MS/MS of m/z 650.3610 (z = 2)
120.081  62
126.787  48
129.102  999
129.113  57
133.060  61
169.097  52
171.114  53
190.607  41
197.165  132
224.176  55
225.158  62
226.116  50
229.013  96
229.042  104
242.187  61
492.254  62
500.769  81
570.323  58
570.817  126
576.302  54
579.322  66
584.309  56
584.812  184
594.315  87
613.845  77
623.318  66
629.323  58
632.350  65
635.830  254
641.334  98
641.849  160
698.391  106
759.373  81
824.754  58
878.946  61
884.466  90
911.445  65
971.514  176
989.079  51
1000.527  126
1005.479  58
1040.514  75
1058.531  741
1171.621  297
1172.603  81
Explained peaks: y6 698.391, y7 884.466, y8 971.514, y9 1058.531, y10 1171.621, b2 242.187, b8 1000.527, b8++ 500.769, b10++ 584.812, y9-H2O 1040.514, b2-H2O 224.176, b2-NH3 225.158, b5-H2O 584.309, b8-NH3++ 492.254, b10-NH3++ 576.302, p-NH3++ 641.849, internal PA 169.097, imm R 129.113
Assignment: KLSSWQRNPAL - near certain, 99%
Modifications: none
Molecular formula: C58H94N18O16
Calculated mass: 1298.7095 Da
Matched intensity: 45%
Bonds covered: 7 of 10
From protein: Neurochondrin (NCDN, Q9UBB6)

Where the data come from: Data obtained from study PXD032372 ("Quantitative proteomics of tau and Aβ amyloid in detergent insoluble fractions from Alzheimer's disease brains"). The specimen is from Homo sapiens. Experimental condition: material: frontal cortex; clinical group: Alzheimer's disease. Digested with Lys-N. Setup: Orbitrap Eclipse, HCD.